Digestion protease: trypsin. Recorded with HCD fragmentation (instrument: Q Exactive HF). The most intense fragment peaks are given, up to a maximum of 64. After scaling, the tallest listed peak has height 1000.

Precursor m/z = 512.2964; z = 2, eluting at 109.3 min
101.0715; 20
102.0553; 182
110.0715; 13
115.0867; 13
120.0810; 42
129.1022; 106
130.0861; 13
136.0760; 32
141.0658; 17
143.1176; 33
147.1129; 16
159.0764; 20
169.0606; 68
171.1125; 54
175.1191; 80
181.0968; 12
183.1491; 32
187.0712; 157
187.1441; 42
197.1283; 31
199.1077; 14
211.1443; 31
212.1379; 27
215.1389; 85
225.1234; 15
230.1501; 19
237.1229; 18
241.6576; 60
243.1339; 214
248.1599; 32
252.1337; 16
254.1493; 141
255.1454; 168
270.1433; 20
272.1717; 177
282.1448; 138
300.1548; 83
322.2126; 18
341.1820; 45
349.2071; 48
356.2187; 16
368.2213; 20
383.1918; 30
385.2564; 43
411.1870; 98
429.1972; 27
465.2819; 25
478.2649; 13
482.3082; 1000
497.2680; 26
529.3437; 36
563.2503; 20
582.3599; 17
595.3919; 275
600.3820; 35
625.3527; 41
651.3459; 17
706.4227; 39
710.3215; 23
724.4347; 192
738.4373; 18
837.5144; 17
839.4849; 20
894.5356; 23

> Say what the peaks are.
175.1191: y1 +R | 272.1717: y2 +P | 385.2564: y3 +L | 482.3082: y4 +P | 241.6576: y4^2 | 595.3919: y5 +L | 724.4347: y6 +E | 837.5144: y7 +L | 894.5356: y8 +G | 187.0712: b2 +EG | 300.1548: b3 +L | 429.1972: b4 +E | 255.1454: y2-NH3 | 465.2819: y4-NH3 | 706.4227: y6-H2O | 169.0606: b2-H2O | 282.1448: b3-H2O | 411.1870: b4-H2O | 102.0553: a1 | 159.0764: a2 | 143.1176: internal GL-CO | 171.1125: internal GL | 183.1491: internal LP-CO | 211.1443: internal LP | 215.1389: internal LE-CO | 225.1234: internal LE-H2O | 243.1339: internal LE | 356.2187: internal LEL

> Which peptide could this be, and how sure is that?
{"EGLELPLPR": "confident"}